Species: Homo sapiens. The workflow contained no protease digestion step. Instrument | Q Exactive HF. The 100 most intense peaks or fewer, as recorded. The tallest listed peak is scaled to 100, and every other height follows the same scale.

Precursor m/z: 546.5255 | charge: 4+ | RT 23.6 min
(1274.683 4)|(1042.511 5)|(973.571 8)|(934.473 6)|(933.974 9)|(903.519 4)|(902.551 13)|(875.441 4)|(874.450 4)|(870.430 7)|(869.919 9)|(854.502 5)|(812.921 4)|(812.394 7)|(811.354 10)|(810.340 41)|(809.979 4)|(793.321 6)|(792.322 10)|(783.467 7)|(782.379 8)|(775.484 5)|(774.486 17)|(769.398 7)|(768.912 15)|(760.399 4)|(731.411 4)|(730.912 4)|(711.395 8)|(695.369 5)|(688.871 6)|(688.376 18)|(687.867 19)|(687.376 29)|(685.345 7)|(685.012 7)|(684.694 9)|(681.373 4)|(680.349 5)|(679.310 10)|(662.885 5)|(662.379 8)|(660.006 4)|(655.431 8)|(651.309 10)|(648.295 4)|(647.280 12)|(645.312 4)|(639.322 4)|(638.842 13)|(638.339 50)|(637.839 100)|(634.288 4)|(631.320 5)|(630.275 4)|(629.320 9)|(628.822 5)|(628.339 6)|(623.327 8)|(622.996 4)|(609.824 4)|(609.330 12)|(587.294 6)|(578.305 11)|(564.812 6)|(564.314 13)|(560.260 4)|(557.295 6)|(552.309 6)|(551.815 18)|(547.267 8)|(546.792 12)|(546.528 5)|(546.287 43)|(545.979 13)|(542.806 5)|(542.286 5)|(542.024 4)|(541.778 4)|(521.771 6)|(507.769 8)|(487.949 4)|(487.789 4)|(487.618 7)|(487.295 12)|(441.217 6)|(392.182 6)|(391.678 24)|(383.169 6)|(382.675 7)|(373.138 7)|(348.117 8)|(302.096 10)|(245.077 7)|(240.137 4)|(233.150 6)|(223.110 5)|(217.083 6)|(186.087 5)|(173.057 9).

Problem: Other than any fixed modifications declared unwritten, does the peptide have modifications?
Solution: The answer is no.

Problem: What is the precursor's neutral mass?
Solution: 2182.073 Da, i.e. (m/z − 1.00728) × 4.

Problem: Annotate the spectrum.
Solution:
233.150  y2
774.486  y7
902.551  y8
973.571  y9
487.295  y9 2+
551.815  y10 2+
609.330  y11 2+
1274.683  y12
637.839  y12 2+
687.376  y13 2+
768.912  y14 2+
869.919  y16 2+
933.974  y17 2+
622.996  y17 3+
684.694  y19 3+
560.260  b5
647.280  b6
810.340  b7
542.806  y10-H2O 2+
628.822  y12-H2O 2+
629.320  y12-NH3 2+
760.399  y14-NH3 2+
792.322  b7-H2O
542.024  p-H2O 4+
546.528  p 4+
173.057  int(GD)
186.087  int(GQ)
217.083  int(DE-CO)
245.077  int(DE)
373.138  int(GDEA)
623.327  y17 3+ isotope
638.339  y12 2+ isotope
638.842  y12 2+ 2nd isotope
775.484  y7 isotope
793.321  b7-H2O isotope
934.473  y17 2+ isotope

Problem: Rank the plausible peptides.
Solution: {"MGQKDSYVGDEAQSKRGILT": "high"}

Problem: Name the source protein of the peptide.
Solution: Actin, cytoplasmic 2 (ACTG1, P63261), residues 47 to 66 (not unique: other genes encoding it, 5).